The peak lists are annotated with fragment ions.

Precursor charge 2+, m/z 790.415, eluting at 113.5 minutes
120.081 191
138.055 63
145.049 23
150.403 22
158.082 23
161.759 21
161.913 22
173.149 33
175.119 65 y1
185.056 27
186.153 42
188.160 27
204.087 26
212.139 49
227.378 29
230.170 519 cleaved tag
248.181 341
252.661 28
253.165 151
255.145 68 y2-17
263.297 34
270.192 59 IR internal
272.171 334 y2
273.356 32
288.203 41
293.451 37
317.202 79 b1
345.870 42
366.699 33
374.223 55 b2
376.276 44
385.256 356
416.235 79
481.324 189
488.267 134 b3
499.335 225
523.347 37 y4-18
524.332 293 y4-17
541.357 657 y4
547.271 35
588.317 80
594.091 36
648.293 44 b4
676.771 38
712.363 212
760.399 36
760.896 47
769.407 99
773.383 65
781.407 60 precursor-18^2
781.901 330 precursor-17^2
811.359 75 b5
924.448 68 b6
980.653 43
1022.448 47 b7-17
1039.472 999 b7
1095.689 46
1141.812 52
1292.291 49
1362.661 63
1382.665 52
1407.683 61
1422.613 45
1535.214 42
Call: [TMT6plex]-SGNC[Carbamidomethyl]YLDIRPR (firm, 99%)
Mods: a TMT 6/10/11-plex tag on the N-terminus and carbamidomethylation on C4 | Theoretical neutral mass: 1578.8140 Da | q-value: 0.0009 | Source protein: Fibrillin-1 (FBN1, P35555) | Measured neutral mass: 1578.815 Da | Residues the ladder does not order: I8-R9

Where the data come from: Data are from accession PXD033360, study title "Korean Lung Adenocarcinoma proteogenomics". The biological source of the sample is Homo sapiens. Recorded for this sample: material: lung tissue; clinical group: never-smoker lung adenocarcinoma without EGFR or ALK alteration; extract: tryptic peptides, high-pH reversed-phase fraction, global proteome; fraction: 18. Protease used: trypsin. Data were collected with HCD fragmentation on Q Exactive.